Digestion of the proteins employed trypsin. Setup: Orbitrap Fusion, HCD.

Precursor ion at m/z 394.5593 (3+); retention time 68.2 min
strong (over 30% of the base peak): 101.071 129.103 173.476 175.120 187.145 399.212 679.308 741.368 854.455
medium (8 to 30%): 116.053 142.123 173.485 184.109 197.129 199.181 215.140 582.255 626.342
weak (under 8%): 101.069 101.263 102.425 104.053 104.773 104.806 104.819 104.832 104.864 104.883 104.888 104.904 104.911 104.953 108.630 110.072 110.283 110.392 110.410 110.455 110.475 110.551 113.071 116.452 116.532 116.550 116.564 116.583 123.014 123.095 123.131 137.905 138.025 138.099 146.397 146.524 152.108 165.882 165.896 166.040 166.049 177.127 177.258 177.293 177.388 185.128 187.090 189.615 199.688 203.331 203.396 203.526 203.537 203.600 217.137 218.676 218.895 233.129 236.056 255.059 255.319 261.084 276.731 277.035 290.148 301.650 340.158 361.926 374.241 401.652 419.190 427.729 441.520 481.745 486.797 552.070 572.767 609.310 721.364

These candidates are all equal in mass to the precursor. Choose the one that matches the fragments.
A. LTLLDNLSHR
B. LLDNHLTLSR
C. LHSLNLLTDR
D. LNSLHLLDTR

Answer: A
In terms of matched b and y ions, the counts are 7 for A, 1 for B, 2 for C and 1 for D.

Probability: 0.99
Peaks accounted for:
110.072 → H immonium
175.120 → y_1
187.145 → a_2
197.129 → b_2-H2O
215.140 → b_2
399.212 → y_3
427.729 → y_7^2
609.310 → y_5-NH3
626.342 → y_5
741.368 → y_6
854.455 → y_7